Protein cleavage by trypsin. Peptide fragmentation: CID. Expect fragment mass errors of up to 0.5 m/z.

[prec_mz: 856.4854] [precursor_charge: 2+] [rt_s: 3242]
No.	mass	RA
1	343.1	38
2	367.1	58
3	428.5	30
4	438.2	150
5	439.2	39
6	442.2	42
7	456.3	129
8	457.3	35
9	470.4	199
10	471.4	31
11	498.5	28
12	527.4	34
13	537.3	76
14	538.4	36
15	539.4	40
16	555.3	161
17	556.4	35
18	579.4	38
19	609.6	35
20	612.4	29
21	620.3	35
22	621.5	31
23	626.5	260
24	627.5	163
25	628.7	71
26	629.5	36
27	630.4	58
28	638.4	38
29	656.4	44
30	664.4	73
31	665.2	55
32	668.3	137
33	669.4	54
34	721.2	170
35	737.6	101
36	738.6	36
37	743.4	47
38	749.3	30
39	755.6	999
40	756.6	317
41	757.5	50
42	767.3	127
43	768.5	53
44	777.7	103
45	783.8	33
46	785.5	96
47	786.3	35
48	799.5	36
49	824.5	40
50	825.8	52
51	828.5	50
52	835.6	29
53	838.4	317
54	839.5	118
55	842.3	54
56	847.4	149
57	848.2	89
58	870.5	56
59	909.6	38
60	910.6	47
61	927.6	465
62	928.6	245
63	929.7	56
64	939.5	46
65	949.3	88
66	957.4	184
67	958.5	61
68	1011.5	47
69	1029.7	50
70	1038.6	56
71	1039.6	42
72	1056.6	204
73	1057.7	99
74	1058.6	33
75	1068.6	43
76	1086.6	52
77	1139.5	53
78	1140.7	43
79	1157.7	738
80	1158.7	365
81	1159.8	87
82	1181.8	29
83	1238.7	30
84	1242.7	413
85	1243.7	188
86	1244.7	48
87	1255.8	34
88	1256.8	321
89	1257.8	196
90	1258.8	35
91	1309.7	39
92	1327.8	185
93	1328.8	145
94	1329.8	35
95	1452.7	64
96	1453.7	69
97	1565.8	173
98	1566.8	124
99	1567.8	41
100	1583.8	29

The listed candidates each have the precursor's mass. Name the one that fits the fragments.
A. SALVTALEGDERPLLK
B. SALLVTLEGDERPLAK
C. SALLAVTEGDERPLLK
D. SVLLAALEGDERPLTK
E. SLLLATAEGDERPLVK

Candidate C.

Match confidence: high
Fragment ions:
m/z 755.6: y6
m/z 1157.7: y10
m/z 927.6: y8
m/z 1242.7: b12
m/z 1158.7: y10 M+1
m/z 1256.8: y11
m/z 756.6: y6 M+1
m/z 626.5: y5
m/z 928.6: y8 M+1
m/z 1056.6: y9
m/z 470.4: y4
m/z 1257.8: y11 M+1
m/z 1243.7: b12 M+1
m/z 1327.8: y12
m/z 957.4: b10
m/z 1565.8: b15
m/z 721.2: y13++
m/z 555.3: b6
m/z 438.2: b5-H2O
m/z 847.4: p-H2O++
m/z 1328.8: y12 M+1
m/z 456.3: b5
m/z 1566.8: b15 M+1
m/z 777.7: y14++
m/z 737.6: y6-H2O
m/z 1057.7: y9 M+1
m/z 785.5: b8
m/z 537.3: b6-H2O
m/z 664.4: y12++
m/z 958.5: b10 M+1
m/z 870.5: y7
m/z 1038.6: y9-H2O
m/z 1086.6: b11
m/z 910.6: y8-NH3
m/z 939.5: b10-H2O
m/z 656.4: b7
m/z 1068.6: b11-H2O
m/z 824.5: b9-H2O
m/z 1309.7: y12-H2O
m/z 439.2: b5-H2O M+1
m/z 638.4: b7-H2O
m/z 909.6: y8-H2O
m/z 579.4: y10++
m/z 738.6: y6-H2O M+1
m/z 786.3: b8 M+1
m/z 457.3: b5 M+1
m/z 556.4: b6 M+1
m/z 527.4: a6
m/z 471.4: y4 M+1
m/z 1238.7: y11-H2O